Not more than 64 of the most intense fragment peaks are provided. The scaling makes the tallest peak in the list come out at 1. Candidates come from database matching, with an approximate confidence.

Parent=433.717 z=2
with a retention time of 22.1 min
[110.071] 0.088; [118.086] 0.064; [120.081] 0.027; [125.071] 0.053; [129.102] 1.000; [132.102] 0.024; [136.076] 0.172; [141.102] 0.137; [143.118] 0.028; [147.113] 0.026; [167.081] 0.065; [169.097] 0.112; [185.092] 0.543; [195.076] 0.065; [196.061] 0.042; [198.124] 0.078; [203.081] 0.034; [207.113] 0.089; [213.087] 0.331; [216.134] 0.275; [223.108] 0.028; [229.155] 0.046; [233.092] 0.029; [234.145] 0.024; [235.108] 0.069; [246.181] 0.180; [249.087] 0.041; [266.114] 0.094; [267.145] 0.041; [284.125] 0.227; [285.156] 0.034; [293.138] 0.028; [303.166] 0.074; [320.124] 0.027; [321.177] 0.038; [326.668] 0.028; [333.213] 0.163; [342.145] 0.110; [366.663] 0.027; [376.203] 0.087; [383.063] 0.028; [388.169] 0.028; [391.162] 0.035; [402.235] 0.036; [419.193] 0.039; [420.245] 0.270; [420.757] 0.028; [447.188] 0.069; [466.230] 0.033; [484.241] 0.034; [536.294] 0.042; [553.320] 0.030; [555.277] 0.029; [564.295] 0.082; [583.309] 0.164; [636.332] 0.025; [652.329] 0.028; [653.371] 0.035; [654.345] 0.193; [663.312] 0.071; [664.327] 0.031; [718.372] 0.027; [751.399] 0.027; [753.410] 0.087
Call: DPAYSSKV
Posterior probability: 0.99
PTMs: none
Formula: C38H59N9O14
Theoretical neutral mass: 865.4181 Da
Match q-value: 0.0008
Source protein: Cell cycle and apoptosis regulator protein 2 (CCAR2, Q8N163)
Order not fixed by the main ion series: none
Matched peaks: 118.086 y1 +V, 246.181 y2 +K, 333.213 y3 +S, 420.245 y4 +S, 583.309 y5 +Y, 654.345 y6 +A, 751.399 y7 +P, 376.203 y7(2+), 213.087 b2 +DP, 284.125 b3 +A, 447.188 b4 +Y, 229.155 y2-NH3, 402.235 y4-H2O, 636.332 y6-H2O, 195.076 b2-H2O, 266.114 b3-H2O, 366.663 b7-NH3(2+), 185.092 a2, 419.193 a4, 141.102 int PA-CO, 169.097 int PA, 198.124 int SK-H2O, 207.113 int AY-CO, 216.134 int SK, 235.108 int AY, 285.156 int SSK-H2O, 303.166 int SSK, 466.230 int YSSK, 136.076 Imm-Y

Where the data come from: The origin of the sample is Homo sapiens. The peptides went into the measurement without being digested by a protease. Data were collected on orbitrap.